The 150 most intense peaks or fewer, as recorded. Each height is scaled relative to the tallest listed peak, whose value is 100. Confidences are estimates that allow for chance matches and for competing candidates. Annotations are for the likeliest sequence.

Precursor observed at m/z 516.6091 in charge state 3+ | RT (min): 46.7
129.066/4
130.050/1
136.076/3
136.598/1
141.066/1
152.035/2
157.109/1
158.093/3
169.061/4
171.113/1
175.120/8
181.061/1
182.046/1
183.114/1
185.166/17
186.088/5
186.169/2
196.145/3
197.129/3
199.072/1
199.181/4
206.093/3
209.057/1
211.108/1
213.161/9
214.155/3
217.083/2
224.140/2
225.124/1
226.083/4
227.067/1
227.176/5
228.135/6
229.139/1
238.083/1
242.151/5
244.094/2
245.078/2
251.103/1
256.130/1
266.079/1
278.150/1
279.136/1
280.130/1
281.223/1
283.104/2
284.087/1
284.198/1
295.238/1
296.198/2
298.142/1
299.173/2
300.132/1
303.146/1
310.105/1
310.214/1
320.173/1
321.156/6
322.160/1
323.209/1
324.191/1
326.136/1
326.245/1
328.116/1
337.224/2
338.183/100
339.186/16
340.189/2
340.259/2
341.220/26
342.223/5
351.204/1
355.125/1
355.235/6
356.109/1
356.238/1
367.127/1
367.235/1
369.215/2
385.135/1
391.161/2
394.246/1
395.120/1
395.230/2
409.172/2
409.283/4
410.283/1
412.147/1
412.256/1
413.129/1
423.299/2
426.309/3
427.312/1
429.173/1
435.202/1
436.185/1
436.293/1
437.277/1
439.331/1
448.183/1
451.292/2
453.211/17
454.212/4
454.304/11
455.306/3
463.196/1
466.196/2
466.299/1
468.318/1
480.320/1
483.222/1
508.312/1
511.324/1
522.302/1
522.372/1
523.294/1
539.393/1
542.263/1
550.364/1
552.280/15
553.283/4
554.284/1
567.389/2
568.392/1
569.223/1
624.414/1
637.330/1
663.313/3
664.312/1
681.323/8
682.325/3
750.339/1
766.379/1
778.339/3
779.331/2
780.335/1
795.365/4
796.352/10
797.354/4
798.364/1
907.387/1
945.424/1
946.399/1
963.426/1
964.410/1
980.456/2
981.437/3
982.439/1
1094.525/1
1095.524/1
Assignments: 136.076: imm(Y), 157.109: y1-18, 158.093: y1-17, 171.113: int. LG, 175.120: y1, 185.166: a2, 186.088: int. GQ, 186.169: a2 M+1, 199.181: int. LL-28, 213.161: b2, 214.155: int. QL-28, 217.083: int. N[Deamidated]E-28, 227.067: int. N[Deamidated]E-18, 227.176: int. LL, 228.135: int. VQ, 229.139: int. VQ M+1, 242.151: int. QL, 244.094: int. QN[Deamidated], 245.078: int. N[Deamidated]E, 284.198: int. LLG, 299.173: int. LGQ, 320.173: y2-18, 321.156: y2-17, 322.160: y2-17 M+1, 323.209: b3-18, 324.191: b3-17, 338.183: y2, 339.186: y2 M+1, 340.189: y2 M+2, 341.220: b3, 342.223: b3 M+1, 355.235: int. QLL, 356.238: int. QLL M+1, 412.256: int. QLLG, 426.309: a4, 427.312: a4 M+1, 435.202: y3-18, 436.185: y3-17, 436.293: b4-18, 437.277: b4-17, 453.211: y3, 454.212: y3 M+1, 454.304: b4, 455.306: b4 M+1, 539.393: a5, 550.364: b5-17, 552.280: y4, 553.283: y4 M+1, 554.284: y4 M+2, 567.389: b5, 568.392: b5 M+1, 624.414: b6, 663.313: y5-18, 664.312: y5-18 M+1, 681.323: y5, 682.325: y5 M+1, 778.339: y6-18, 779.331: y6-17, 780.335: y6-17 M+1, 796.352: y6, 797.354: y6 M+1, 798.364: y6 M+2, 907.387: y7-17, 963.426: y8-18, 964.410: y8-17, 981.437: y8, 982.439: y8 M+1, 1094.525: y9, 1095.524: y9 M+1
Leading candidate: IVQLLGQN[Deamidated]EVDYR 80% or IVQLLGQ[Deamidated]NEVDYR 20%
Positional isomers that this scan does not fully resolve.
Source protein: Uridine-cytidine kinase 2 (UCK2, Q9BZX2)
Protein positions: 40-52
Neutral mass: 1546.805 Da

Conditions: The analysed material came from Homo sapiens. The digest was prepared with trypsin. Fragmented using HCD.